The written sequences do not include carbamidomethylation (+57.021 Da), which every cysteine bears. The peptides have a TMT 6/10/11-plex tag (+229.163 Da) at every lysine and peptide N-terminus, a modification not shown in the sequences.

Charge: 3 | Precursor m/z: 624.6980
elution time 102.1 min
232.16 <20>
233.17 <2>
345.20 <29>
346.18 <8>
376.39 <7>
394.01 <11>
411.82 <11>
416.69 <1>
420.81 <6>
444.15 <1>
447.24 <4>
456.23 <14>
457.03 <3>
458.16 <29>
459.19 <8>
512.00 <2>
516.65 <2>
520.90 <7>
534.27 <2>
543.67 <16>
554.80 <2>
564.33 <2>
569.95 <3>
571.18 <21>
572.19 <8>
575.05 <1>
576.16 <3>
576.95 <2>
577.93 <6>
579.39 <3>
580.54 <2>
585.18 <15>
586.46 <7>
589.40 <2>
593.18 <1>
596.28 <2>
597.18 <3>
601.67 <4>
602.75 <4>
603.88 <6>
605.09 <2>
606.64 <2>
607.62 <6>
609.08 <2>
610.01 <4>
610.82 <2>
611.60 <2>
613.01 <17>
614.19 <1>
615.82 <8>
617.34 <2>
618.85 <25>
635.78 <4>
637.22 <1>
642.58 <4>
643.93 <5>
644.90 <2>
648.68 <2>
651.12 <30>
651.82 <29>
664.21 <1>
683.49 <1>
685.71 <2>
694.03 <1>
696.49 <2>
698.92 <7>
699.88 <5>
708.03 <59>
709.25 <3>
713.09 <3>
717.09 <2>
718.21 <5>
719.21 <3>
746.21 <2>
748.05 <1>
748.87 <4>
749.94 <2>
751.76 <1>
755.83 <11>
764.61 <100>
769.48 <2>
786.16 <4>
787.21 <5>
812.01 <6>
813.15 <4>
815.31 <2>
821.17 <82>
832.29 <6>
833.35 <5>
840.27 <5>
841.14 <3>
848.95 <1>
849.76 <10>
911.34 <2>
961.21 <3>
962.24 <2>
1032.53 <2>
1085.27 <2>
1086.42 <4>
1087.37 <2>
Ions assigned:
232.16,y2 +GR
345.20,y3 +L
458.16,y4 +I
571.18,y5 +L
718.21,y6 +F
832.29,y7 +N
585.18,b3 +ELL
911.34,b7
456.23,b7^2
651.12,b10^2 +ENF
708.03,b11^2 +L
764.61,b12^2 +I
821.17,b13^2 +L
849.76,b14^2 +G
543.67,y10-NH3^2 or y10-H2O^2
755.83,b12-H2O^2 or b12-NH3^2
618.85,prec-H2O^3
459.19,y4+i
572.19,y5+i
719.21,y6+i
Best candidate: ELLPSAAENFLILGR, 99%
Monoisotopic mass: 1871.0719 Da; Precursor mass error: +0.1 ppm; Matched intensity: 62%; Cleavages seen: 9 of 14; Taxon: Mus musculus; Measured neutral mass: 1871.072 Da; Residues the ladder does not order: E1-L3, P4-A7

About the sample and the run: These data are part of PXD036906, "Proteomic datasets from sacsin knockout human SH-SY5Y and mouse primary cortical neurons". Derived from Mus musculus. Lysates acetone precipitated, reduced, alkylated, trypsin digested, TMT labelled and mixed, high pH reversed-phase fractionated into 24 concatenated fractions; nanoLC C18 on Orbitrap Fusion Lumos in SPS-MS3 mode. Protease: trypsin. Peptides were fragmented with CID. Expect fragment mass errors of up to 0.5 m/z.